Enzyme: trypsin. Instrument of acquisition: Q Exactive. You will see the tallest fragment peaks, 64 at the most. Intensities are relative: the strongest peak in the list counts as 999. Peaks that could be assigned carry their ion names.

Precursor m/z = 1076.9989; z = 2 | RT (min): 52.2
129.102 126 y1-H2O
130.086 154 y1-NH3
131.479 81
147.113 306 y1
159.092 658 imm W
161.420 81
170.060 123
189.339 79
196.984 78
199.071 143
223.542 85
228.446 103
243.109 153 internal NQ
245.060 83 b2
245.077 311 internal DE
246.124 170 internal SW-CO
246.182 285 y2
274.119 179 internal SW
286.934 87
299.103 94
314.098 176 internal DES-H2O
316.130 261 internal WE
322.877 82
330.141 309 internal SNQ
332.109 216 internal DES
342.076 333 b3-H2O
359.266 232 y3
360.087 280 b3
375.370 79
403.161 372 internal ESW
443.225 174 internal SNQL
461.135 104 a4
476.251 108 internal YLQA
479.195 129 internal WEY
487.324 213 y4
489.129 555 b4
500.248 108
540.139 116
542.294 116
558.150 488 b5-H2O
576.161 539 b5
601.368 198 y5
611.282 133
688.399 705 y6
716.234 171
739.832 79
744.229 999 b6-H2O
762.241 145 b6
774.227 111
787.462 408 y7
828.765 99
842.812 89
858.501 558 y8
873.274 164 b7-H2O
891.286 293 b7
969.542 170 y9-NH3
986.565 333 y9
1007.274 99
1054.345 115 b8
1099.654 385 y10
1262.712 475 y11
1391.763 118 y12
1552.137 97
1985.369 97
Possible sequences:
1. C[Pyro-carbamidomethyl]TDESWEYLQAVSNQLVK (75%)
Observed mass: 2151.983 Da